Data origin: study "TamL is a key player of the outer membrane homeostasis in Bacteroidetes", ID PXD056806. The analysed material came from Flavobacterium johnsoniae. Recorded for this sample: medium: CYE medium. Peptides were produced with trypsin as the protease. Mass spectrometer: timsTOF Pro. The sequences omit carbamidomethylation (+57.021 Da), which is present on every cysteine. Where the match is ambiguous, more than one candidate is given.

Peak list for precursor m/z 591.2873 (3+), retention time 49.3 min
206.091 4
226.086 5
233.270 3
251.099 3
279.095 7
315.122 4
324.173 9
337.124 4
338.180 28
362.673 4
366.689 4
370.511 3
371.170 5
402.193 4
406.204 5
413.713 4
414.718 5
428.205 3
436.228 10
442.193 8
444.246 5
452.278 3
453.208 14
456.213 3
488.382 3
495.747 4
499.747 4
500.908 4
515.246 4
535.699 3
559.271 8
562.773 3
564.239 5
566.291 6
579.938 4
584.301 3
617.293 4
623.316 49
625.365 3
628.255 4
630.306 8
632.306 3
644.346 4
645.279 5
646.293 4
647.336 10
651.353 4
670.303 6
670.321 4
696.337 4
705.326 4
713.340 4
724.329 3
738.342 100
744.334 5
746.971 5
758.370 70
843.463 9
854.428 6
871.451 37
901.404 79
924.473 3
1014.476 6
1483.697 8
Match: LDKSDAQIYDGLDYR (99%)
Mods: none; Chemical formula: C77H118N20O28; Precursor error: -1.3 ppm; Matched intensity: 69%; Bonds covered: 10 of 14; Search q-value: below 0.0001; Protein: S9 family peptidase (BKM63_04385, A0A1J7CCD4); Protein positions: 115-129; Precursor neutral mass: 1770.840 Da; Order not shown by the fragments: L1-S4, Y14-R15
Interpreted peaks: y2 = 338.180; y3 = 453.208; y4 = 566.291; y5 = 623.316; y6 = 738.342; y7 = 901.404; y8 = 1014.476; b4 = 444.246; b5 = 559.271; b6 = 630.306; b7 = 758.370; b8 = 871.451; b8^2 = 436.228; y7-H2O^2 = 442.193; y9-H2O^2 = 562.773; b7-NH3^2 = 371.170; b8-NH3 = 854.428; internal-YD = 279.095